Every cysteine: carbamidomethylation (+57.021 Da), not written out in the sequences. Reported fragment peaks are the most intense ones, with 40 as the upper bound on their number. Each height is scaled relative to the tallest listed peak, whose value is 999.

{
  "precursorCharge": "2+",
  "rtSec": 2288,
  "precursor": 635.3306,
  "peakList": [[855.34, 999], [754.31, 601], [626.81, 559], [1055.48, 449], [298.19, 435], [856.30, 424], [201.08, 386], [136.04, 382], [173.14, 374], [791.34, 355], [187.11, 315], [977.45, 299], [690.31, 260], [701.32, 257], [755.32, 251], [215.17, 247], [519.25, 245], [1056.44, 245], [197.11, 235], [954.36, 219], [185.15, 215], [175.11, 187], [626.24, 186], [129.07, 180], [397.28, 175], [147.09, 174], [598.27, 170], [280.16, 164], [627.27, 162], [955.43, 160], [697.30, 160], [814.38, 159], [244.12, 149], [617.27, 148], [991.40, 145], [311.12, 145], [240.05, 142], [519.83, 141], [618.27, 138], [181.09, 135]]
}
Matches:
#1 LTTVTGVEM[+15.9949]FR, probability 99%
Formula: C55H92N14O18S | Monoisotopic mass: 1268.6435 Da | Error: +2.5 ppm | Backbone bonds with an ion: 7 of 10 | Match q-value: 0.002
Fragment ions:
m/z 175.11: y1
m/z 598.27: y4
m/z 697.30: y5
m/z 754.31: y6
m/z 855.34: y7
m/z 954.36: y8
m/z 1055.48: y9
m/z 215.17: b2
m/z 519.25: y9-H2O^2
m/z 197.11: b2-H2O
m/z 298.19: b3-H2O
m/z 397.28: b4-H2O
m/z 187.11: a2
m/z 626.24: precursor-H2O^2
m/z 755.32: y6+i
m/z 856.30: y7+i
m/z 955.43: y8+i
m/z 1056.44: y9+i

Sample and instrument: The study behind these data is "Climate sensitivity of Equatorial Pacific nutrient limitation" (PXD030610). Recorded for this sample: organism: marine plankton community; material: filtered near-surface seawater particles. Cleavage enzyme: trypsin. The instrument in this experiment was Orbitrap Fusion. Low-resolution MS/MS; allow 0.5 m/z on fragment masses.